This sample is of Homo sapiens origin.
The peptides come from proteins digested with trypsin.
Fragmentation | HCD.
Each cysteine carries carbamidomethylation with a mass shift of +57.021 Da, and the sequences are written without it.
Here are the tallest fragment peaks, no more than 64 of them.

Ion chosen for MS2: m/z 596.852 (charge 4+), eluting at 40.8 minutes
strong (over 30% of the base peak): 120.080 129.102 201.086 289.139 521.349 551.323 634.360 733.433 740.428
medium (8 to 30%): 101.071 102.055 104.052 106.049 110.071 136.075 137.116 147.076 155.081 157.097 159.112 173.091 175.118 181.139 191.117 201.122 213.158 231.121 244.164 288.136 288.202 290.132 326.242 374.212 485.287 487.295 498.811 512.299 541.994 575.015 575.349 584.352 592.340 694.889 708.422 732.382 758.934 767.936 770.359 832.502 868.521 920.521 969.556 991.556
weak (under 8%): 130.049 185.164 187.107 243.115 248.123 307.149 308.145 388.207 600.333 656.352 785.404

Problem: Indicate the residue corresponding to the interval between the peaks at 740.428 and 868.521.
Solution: The observed gap, 128.093, agrees with the residue mass of lysine (K), 128.095.

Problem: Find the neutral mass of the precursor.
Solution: Mass (neutral) 2383.379 Da, computed as (m/z − 1.00728) × 4.

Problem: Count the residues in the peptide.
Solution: Length: 20 residues.

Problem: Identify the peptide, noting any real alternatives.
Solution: LVRELEKKFSGKHVVFIAQR (confidence 99%)

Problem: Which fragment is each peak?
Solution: 175.118 -> y1+ | 374.212 -> y3+ | 487.295 -> y4+ | 634.360 -> y5+ | 733.433 -> y6+ | 832.502 -> y7+ | 969.556 -> y8+ | 485.287 -> y8++ | 694.889 -> y12++ | 758.934 -> y13++ | 213.158 -> b2+ | 740.428 -> b6+ | 868.521 -> b7+ | 498.811 -> b8++ | 708.422 -> b12++ | 551.323 -> b14+++ | 584.352 -> b15+++ | 767.936 -> b13-H2O++ | 185.164 -> a2+ | 592.340 -> precursor-H2O++++ | 101.071 -> imm(Q) | 102.055 -> imm(E) | 110.071 -> imm(H) | 120.080 -> imm(F)

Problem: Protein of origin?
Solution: Small ribosomal subunit protein eS7 (RPS7, P62081), residues 79 to 98.

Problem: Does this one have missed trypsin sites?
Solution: 4, namely after R3, K7, K8 and K12.

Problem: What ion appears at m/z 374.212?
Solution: It is y3+ at m/z 374.212: the last 3 residues (AQR), charge 1+.

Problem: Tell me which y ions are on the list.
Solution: y1, y3, y4, y5, y6, y7, y8, y12 and y13.